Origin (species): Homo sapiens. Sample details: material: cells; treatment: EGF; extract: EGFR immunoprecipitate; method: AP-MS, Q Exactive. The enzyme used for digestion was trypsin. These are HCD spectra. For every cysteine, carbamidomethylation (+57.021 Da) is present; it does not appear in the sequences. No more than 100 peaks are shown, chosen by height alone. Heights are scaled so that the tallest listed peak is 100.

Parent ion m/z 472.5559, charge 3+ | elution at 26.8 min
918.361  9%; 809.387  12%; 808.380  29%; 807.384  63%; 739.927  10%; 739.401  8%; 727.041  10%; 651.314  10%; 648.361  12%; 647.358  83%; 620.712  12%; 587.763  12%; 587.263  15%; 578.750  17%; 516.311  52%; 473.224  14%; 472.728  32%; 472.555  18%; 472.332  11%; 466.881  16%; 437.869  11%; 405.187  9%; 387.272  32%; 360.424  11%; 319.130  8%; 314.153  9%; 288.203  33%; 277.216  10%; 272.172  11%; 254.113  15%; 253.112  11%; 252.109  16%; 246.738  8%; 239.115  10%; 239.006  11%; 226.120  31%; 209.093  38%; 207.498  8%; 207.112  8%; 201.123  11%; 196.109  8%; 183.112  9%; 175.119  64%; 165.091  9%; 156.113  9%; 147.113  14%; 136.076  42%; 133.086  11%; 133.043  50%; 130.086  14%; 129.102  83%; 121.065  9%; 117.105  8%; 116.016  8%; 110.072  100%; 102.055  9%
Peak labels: 175.119 [y(1) +R], 288.203 [y(2) +I], 387.272 [y(3) +V], 516.311 [y(4) +E], 647.358 [y(5) +M], 807.384 [y(6) +C], 587.263 [y(9)++ +DNH], 651.314 [y(10)++ +K], 578.750 [y(9)-NH3++], 226.120 [b(2)-NH3], 466.881 [prec-NH3+++], 472.555 [prec+++], 252.109 [int NH], 102.055 [imm. E], 110.072 [imm. H], 133.043 [imm. C(cam)], 587.763 [y(9)++ 13C], 648.361 [y(5) 13C], 808.380 [y(6) 13C], 809.387 [y(6) 13C2]
Assignment: NKDNHCMEVIR
Probability: 99%
Next best: none in contention
Mods: only the fixed ones
Calculated monoisotopic mass: 1414.6446 Da
Precursor mass error: +0.9 ppm
Cleavages seen: 8 of 10
Order not fixed by the main ion series: D3-H5